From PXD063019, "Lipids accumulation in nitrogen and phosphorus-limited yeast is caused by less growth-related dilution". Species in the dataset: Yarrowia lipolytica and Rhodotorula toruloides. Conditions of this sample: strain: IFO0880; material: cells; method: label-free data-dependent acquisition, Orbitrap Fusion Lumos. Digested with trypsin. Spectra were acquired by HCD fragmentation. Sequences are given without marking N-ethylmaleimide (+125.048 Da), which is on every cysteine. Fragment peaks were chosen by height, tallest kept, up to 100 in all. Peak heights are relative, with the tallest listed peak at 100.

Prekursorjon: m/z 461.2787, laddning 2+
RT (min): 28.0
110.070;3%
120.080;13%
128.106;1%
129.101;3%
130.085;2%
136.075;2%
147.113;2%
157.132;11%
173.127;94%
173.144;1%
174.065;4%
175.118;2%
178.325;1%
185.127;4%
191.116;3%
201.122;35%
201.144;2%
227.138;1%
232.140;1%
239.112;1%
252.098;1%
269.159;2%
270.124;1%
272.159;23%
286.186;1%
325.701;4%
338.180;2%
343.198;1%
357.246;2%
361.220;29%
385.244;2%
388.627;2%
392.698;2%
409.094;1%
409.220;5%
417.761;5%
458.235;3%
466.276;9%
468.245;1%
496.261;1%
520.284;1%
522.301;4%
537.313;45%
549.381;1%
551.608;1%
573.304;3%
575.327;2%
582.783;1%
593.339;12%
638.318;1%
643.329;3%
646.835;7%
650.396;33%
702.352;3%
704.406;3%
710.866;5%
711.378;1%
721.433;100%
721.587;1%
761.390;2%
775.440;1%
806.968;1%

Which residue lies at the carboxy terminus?
K (lysine).

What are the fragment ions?
147.113 [y1], 466.276 [y3], 537.313 [y4], 269.159 [y4++], 650.396 [y5], 325.701 [y5++], 721.433 [y6], 361.220 [y6++], 417.761 [y7++], 201.122 [b2], 272.159 [b3], 385.244 [b4], 775.440 [b7], 129.101 [y1-H2O], 130.085 [y1-NH3], 286.186 [y2-NH3], 520.284 [y4-NH3], 704.406 [y6-NH3], 173.127 [a2], 357.246 [a4], 157.132 [internal IA-CO], 185.127 [internal IA], 136.075 [immonium Y]

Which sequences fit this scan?
1. SIAIAYRK (confidence 99%)

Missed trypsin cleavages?
n = 1; after R7.

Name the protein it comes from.
RHTO0S29e01200g1_1 (RHTO0S_29e01200g, A0A061BI74, Rhodotorula toruloides), residues 206 to 213; the same sequence is also encoded elsewhere (other genes: 2).